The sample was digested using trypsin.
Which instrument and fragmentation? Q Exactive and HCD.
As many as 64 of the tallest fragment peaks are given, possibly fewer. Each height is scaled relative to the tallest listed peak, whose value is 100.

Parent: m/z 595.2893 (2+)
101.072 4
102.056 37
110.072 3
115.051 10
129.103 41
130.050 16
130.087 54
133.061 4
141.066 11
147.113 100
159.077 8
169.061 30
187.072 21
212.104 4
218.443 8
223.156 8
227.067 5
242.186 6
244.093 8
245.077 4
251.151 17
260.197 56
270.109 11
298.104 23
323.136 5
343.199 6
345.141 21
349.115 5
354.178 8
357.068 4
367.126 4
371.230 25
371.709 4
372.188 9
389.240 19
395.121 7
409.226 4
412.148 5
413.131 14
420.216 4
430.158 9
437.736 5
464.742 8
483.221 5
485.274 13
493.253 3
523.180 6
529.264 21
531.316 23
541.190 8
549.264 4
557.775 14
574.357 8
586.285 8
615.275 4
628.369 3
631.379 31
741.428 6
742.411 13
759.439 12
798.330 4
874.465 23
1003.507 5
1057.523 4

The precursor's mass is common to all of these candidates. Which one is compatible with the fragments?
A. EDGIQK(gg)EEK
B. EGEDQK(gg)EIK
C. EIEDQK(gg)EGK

The answer is B. Matched b and y fragment ions: 2 for A, 9 for B and 1 for C.

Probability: 99%
What each peak is:
| m/z | ion |
|---|---|
| 101.07 | Imm-Q |
| 102.06 | a1 |
| 129.10 | y1-H2O |
| 130.09 | y1-NH3 |
| 147.11 | y1 |
| 159.08 | a2 |
| 169.06 | b2-H2O |
| 187.07 | b2 |
| 227.07 | internal ED-H2O |
| 242.19 | y2-H2O |
| 244.09 | internal DQ |
| 245.08 | internal ED |
| 260.20 | y2 |
| 298.10 | b3-H2O |
| 354.18 | internal K(gg)E-H2O |
| 371.23 | y3-H2O |
| 371.71 | y5-NH3^2 |
| 372.19 | internal K(gg)E |
| 389.24 | y3 |
| 413.13 | b4-H2O |
| 430.16 | internal GEDQ |
| 437.74 | y6^2 |
| 485.27 | internal K(gg)EI |
| 493.25 | y7-H2O^2 |
| 541.19 | b5-H2O |
| 586.29 | prec-H2O^2 |
| 615.28 | internal EDQK(gg) |
| 631.38 | y4 |
| 741.43 | y5-H2O |
| 742.41 | y5-NH3 |
| 759.44 | y5 |
| 874.47 | y6 |
| 1003.51 | y7 |